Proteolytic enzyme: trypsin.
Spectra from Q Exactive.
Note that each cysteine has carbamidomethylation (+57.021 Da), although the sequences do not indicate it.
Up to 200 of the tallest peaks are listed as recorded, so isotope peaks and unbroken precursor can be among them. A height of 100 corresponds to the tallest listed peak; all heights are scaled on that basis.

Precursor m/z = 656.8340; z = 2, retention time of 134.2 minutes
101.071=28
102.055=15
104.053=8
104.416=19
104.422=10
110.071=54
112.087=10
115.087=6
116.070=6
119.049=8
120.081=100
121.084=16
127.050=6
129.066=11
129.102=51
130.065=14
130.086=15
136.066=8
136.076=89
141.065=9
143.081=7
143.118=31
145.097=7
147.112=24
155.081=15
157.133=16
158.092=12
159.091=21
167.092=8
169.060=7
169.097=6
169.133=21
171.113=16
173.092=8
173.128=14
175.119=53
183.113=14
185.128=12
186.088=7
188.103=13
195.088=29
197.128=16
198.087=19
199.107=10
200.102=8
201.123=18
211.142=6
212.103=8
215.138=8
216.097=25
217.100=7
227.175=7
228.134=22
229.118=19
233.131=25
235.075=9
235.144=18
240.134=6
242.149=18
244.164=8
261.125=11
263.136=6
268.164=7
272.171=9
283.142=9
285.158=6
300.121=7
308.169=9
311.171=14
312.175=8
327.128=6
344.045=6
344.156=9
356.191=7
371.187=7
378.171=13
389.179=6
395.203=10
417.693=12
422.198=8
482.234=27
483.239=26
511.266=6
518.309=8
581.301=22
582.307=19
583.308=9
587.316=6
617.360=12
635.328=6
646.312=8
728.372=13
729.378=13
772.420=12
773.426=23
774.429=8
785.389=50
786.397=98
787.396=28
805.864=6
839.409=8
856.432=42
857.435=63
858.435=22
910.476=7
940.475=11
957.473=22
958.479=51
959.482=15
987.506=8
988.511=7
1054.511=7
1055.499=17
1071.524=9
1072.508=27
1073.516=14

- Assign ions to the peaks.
  175.119 -> y1 +R, 395.203 -> y3 +GY, 482.234 -> y4 +S, 581.301 -> y5 +V, 728.372 -> y6 +F, 785.389 -> y7 +G, 856.432 -> y8 +A, 957.473 -> y9 +T, 1071.524 -> y10 +N, 129.066 -> b2 +AG, 242.149 -> b3 +L, 356.191 -> b4 +N, 158.092 -> y1-NH3, 378.171 -> y3-NH3, 839.409 -> y8-NH3, 101.071 -> a2, 344.156 -> internal NTAG, 112.087 -> Imm-R-NH3, 120.081 -> Imm-F, 136.076 -> Imm-Y, 121.084 -> Imm-F M+1

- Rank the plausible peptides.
  AGLNTAGFVSGYR
Chance of being right: 99%

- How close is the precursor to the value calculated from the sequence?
  Compared with the calculated m/z (656.8359), the error amounts to -2.8 ppm.

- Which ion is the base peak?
  That peak, m/z 120.081, is Imm-F: the immonium ion of phenylalanine.

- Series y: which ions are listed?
  y1, y3, y4, y5, y6, y7, y8, y9 and y10.